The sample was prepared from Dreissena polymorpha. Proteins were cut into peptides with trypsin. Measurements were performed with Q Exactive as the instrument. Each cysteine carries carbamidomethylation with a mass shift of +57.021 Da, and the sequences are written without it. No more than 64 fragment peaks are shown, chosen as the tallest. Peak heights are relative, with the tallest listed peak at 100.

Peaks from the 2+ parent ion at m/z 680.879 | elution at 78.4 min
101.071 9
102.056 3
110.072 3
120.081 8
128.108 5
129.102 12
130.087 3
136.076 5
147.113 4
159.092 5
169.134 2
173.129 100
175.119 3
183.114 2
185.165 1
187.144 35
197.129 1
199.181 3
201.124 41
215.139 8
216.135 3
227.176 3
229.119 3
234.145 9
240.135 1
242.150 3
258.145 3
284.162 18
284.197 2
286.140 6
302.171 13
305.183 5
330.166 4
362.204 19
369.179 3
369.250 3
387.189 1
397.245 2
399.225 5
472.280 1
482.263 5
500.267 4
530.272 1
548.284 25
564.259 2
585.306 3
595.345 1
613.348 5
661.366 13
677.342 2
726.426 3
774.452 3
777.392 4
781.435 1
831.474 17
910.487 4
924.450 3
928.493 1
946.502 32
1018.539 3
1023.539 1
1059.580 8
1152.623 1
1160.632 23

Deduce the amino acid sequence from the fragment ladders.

The precursor m/z of 680.879 at charge 2+ translates to a neutral mass of 1359.743 Da.

The y-ion series, read from the C-terminus, with a start of 19.018 (water plus a proton):
y1 147.113: +128.095 = K
y2 234.145: +87.032 = S
y3 305.183: +71.038 = A
y4 362.204: +57.021 = G
y5 548.284: +186.080 = W
y6 661.366: +113.082 = L/I
y7 774.452: +113.086 = L/I
y8 831.474: +57.022 = G
y9 946.502: +115.028 = D
y10 1059.580: +113.078 = L/I
y11 1160.632: +101.052 = T
Gap from the last y ion to MH+: 200.12 = a gap that fits L/I + S, or T + V (order open)

b series | from N-terminus | start H+ (1.007):
b2 201.124: +200.117 = a gap that fits L/I + S, or T + V (order open)
b3 302.171: +101.047 = T

Putting the steps together: [gap 200.117]TLDGLLWGASK. This is not a full sequence. L = Leu or Ile.

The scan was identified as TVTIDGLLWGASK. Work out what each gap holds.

The gap of 200.117 is TV, calculated 200.116.
The whole peptide comes to 1359.740 Da, against 1359.743 measured.

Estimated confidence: secure, 99%
Annotated peaks: y1-H2O 129.102, y1-NH3 130.087, y1 147.113, W immonium 159.092, a2 173.129, b2-H2O 183.114, int. TI-CO 187.144, int. TI-H2O 197.129, int. LL-CO 199.181, b2 201.124, int. TI 215.139, y2-H2O 216.135, int. LL 227.176, int. ID 229.119, y2 234.145, b3-H2O 284.162, int. GLL 284.197, int. IDG 286.140, b3 302.171, y3 305.183, int. TID 330.166, y4 362.204, int. TIDG 387.189, b4-H2O 397.245, int. IDGL 399.225, y5 548.284, y6 661.366, y7 774.452, y8 831.474, y9-H2O 928.493, y9 946.502, y10 1059.580, y11 1160.632
Likely co-fragmented peptide: FLVHNVAELEVLLM[Oxidation]QNR (3+, m/z 681.04): y1 175.119, y4 564.259, y5 677.342, b7 781.435, y8 1018.539